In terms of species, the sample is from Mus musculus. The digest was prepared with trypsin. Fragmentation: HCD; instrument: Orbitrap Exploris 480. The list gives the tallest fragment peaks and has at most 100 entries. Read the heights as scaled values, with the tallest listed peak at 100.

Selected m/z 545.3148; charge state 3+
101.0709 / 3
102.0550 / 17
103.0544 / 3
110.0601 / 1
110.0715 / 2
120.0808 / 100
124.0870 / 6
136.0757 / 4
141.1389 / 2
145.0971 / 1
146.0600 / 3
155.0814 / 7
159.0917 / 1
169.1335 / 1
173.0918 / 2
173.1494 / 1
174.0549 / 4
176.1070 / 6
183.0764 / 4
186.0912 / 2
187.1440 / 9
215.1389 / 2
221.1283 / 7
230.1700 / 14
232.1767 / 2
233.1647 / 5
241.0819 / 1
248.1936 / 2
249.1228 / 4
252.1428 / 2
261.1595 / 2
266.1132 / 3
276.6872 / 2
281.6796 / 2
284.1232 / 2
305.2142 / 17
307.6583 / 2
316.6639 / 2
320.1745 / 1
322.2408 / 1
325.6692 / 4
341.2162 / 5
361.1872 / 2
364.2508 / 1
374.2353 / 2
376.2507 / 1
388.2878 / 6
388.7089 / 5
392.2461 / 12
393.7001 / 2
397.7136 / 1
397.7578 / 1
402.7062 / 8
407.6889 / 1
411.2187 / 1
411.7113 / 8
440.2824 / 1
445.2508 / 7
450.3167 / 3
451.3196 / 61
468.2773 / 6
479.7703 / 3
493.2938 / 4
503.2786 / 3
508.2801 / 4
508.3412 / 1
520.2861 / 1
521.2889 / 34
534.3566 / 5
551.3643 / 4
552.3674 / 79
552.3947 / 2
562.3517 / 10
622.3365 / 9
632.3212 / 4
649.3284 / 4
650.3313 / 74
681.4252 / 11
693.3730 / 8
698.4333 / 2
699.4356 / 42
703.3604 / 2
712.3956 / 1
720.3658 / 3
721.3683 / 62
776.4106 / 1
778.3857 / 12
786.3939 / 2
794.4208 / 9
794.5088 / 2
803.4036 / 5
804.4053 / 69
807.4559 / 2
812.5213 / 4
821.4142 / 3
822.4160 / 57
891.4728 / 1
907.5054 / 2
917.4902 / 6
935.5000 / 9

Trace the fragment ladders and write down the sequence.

The precursor is at m/z 545.3148, its charge is 3+, and its neutral mass is 1632.923 Da.

y series read C-terminus first; origin at water plus a proton (19.018):
y1 451.3196: +432.3018 = K(+304.21)
y2 552.3674: +101.0478 = T
y3 699.4356: +147.0682 = F
y4 812.5213: +113.0857 = L/I
Interval from the last y ion to the full peptide (MH+): 821.41 = a gap that this step does not resolve

Stepping through the b ions from the N-terminus, beginning from a proton (1.007):
b1 392.2461: +391.2388 = S with the terminal +304.21
b2 521.2889: +129.0428 = E
b3 650.3313: +129.0424 = E
b4 721.3683: +71.0370 = A
b5 822.4160: +101.0477 = T
b6 935.5000: +113.0840 = L/I
Step from the final b ion to the whole peptide (MH+ - H2O): 680.42 = a gap that this step does not resolve

The sequence assigned to this spectrum is [TMTpro]-SEEATLFTK[TMTpro], and its computed mass is 1632.922 Da. Telling L from I takes more than these masses.

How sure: 99%
Peak assignments: y1 = 451.32 | y2 = 552.37 | y2 2+ = 276.69 | y3 = 699.44 | y4 = 812.52 | b1 = 392.25 | b2 = 521.29 | b3 = 650.33 | b4 = 721.37 | b5 = 822.42 | b6 = 935.50 | y2-H2O = 534.36 | y3-H2O = 681.43 | y3-H2O 2+ = 341.22 | y4-H2O = 794.51 | y4-H2O 2+ = 397.76 | b2-H2O = 503.28 | b3-H2O = 632.32 | b4-H2O = 703.36 | b5-H2O = 804.41 | b6-H2O = 917.49 | a1 = 364.25 | a2 = 493.29 | a3 = 622.34 | a4 = 693.37 | a5 = 794.42 | a6 = 907.51 | internal AT-CO = 145.10 | internal AT-H2O = 155.08 | internal AT = 173.09 | internal TL-CO = 187.14 | internal TL = 215.14 | internal FT-CO = 221.13 | internal LF-CO = 233.16 | internal FT = 249.12 | internal LF = 261.16 | immonium E = 102.06 | immonium F = 120.08 | tag ion = 305.21